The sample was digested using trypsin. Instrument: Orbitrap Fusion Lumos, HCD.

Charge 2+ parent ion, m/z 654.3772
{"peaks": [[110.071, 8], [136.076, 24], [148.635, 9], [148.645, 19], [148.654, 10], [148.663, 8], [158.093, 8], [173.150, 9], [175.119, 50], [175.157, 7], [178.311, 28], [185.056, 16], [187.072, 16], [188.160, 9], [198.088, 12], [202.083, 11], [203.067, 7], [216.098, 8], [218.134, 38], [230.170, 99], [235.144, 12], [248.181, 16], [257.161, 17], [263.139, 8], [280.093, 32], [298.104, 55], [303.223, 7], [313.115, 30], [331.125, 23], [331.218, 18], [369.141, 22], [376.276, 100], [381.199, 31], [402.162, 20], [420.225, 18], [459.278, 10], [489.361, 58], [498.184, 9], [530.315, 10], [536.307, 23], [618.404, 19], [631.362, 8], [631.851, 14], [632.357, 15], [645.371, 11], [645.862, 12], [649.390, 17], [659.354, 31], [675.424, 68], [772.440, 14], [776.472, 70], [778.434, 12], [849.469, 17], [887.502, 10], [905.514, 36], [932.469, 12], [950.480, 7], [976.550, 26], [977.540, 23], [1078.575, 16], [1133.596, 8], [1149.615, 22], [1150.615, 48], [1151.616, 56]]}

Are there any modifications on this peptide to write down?
Yes, the peptide carries a TMT 6/10/11-plex tag on the N-terminus, carbamidomethylation on C6 and a TMT 6/10/11-plex tag on K7.

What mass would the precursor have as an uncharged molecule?
That works out to 1306.740 Da: (m/z − 1.00728) × 2.

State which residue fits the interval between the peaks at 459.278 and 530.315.
Delta = 71.037; match: alanine (A) (residue mass 71.037).

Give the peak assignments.
ion	m/z
y1	376.276
y2	536.307
y3	649.390
y4	778.434
y5	849.469
y6	977.540
b1	331.218
b2	459.278
b3	530.315
b4	659.354
b5	772.440
b6	932.469
y3-NH3	632.357
a1	303.223
a4	631.362
parent-H2O++	645.371
parent-NH3++	645.862
intact tag	230.170

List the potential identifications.
- (tmt)-TQAEIC(cam)K(tmt) | 0.99